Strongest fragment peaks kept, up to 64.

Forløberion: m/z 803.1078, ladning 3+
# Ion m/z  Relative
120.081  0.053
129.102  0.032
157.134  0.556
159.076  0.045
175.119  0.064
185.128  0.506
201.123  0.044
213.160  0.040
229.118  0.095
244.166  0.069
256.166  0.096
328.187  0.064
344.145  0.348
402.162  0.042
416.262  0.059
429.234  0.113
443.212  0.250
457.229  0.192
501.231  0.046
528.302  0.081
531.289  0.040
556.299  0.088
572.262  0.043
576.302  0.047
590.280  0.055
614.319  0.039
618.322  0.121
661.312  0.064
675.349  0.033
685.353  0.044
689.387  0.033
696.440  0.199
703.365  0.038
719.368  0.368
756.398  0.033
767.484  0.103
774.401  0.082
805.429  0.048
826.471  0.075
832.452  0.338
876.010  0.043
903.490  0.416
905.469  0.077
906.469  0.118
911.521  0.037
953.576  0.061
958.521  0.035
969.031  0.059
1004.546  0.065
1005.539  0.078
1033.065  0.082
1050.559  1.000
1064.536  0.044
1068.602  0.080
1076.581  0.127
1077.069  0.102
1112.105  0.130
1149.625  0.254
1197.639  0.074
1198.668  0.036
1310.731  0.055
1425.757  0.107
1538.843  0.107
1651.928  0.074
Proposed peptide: ALASGADAVILDLEDSVAPLNKPK
Match confidence: 0.70
Alternatives: ALASGADAVILDLEDSVAPINKPK, probability 0.25
Observed mass: 2406.302 Da
Labelled peaks, assuming the first:
244.166	y(2)
696.440	y(6)
767.484	y(7)
953.576	y(9)
1068.602	y(10)
1197.639	y(11)
1310.731	y(12)
1425.757	y(13)
1538.843	y(14)
1651.928	y(15)
826.471	y(15)^2+
876.010	y(16)^2+
911.521	y(17)^2+
969.031	y(18)^2+
1004.546	y(19)^2+
1033.065	y(20)^2+
1076.581	y(21)^2+
1112.105	y(22)^2+
185.128	b(2)
256.166	b(3)
756.398	b(9)
129.102	y(1)-H2O
157.134	a(2)
Further peaks fit a co-eluting peptide: IDDLVFAITSDAAVR (2+, m/z 803.43): y(1) 175.119, b(2) 229.118, b(3) 344.145, y(4) 416.262, b(4) 457.229, y(5) 531.289, b(5) 556.299, y(6) 618.322, b(6) 703.365, y(7) 719.368, b(7) 774.401, y(8) 832.452, y(9) 903.490, y(10) 1050.559, y(11) 1149.625

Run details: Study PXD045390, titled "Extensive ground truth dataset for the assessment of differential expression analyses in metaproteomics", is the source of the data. Digested with trypsin. The spectra come from Orbitrap Exploris 480, and fragmentation was by HCD.